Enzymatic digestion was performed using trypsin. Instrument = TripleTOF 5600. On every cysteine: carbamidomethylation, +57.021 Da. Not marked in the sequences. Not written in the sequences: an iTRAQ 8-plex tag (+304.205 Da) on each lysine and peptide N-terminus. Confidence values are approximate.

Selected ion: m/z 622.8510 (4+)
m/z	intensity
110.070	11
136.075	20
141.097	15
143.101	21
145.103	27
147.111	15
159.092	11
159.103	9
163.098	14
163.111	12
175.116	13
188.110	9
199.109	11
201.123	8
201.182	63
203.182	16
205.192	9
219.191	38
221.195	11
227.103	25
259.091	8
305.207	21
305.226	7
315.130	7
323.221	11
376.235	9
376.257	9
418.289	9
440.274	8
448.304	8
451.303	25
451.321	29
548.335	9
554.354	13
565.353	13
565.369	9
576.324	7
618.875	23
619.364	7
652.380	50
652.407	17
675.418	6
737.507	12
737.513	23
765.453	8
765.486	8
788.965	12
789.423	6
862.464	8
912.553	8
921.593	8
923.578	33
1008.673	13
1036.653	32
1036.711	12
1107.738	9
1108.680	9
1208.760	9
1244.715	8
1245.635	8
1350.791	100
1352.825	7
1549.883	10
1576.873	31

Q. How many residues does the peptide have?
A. The peptide is 13 residues long.

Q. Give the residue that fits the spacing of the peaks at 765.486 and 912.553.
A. That is a gap of 147.067, so it matches phenylalanine (F) (residue mass 147.068).

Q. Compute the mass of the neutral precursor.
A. Result 2487.375 Da; calc: (m/z − 1.00728) × 4.

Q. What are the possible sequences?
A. KWLAENPEFLSNK [0.99]

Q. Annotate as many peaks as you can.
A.
y1: 451.32
y2: 565.37
y4: 765.49
y5: 912.55
b1: 737.51
b2: 923.58
b4++: 554.35
b5++: 618.88
b6: 1350.79
b8: 1576.87
b8++: 788.97
y2-NH3: 548.34
a3: 1008.67
p++: 1244.72
int. AEN: 315.13
imm. W: 159.09

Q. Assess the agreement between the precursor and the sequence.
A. By calculation the m/z is 622.8636, which means an error of -20.3 ppm.

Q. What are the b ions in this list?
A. b1, b2, b4, b5, b6 and b8.

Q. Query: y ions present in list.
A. y1, y2, y4 and y5.